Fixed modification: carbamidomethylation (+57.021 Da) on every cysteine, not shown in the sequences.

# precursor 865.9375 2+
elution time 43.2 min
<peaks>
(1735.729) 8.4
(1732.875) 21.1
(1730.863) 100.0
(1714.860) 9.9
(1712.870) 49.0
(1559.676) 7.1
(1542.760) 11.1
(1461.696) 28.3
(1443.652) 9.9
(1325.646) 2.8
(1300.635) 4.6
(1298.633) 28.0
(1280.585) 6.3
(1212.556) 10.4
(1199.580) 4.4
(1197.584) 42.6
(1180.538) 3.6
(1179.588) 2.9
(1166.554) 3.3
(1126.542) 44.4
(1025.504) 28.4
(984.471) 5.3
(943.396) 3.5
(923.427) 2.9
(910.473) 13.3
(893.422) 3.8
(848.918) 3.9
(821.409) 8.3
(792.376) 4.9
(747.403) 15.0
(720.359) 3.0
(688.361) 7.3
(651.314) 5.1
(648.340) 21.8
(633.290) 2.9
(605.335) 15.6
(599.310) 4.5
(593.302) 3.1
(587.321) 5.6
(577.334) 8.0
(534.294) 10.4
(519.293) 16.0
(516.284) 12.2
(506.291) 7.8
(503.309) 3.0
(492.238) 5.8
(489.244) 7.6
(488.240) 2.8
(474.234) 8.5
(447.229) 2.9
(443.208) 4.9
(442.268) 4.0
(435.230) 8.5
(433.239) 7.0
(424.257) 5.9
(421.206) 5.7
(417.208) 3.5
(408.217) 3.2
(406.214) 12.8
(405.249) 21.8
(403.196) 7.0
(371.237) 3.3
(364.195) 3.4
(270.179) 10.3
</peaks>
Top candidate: IGVYTATDYVEIMQK
Chance of being right: 99%
Matched intensity: 68% | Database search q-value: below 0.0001 | Source protein: Acyl-[acyl-carrier-protein] desaturase (SAMN05444388_108145, A0A1M6PN58) | Location: 261-275 | Taxon: Flavobacterium johnsoniae | Precursor neutral mass: 1729.860 Da | Stretches of unproven order: I1-V3, M13-K15
Matched peaks:
- 270.179: b3
- 405.249: a4
- 406.214: y3
- 421.206: internal-GVYT
- 433.239: b4
- 447.229: y7-NH3^2+
- 516.284: b5-H2O
- 519.293: y4
- 534.294: b5
- 577.334: a6
- 587.321: b6-H2O
- 605.335: b6
- 648.340: y5
- 688.361: b7-H2O
- 747.403: y6
- 821.409: b8
- 910.473: y7
- 984.471: b9
- 1025.504: y8
- 1126.542: y9
- 1179.588: y10-H2O
- 1180.538: y10-NH3
- 1197.584: y10
- 1212.556: b11
- 1298.633: y11
- 1325.646: b12
- 1461.696: y12
- 1542.760: y13-H2O
- 1730.863: prec

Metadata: Sample: Flavobacterium johnsoniae. The protein sample was treated with trypsin for digestion. The experiment used timsTOF Pro as its mass spectrometer.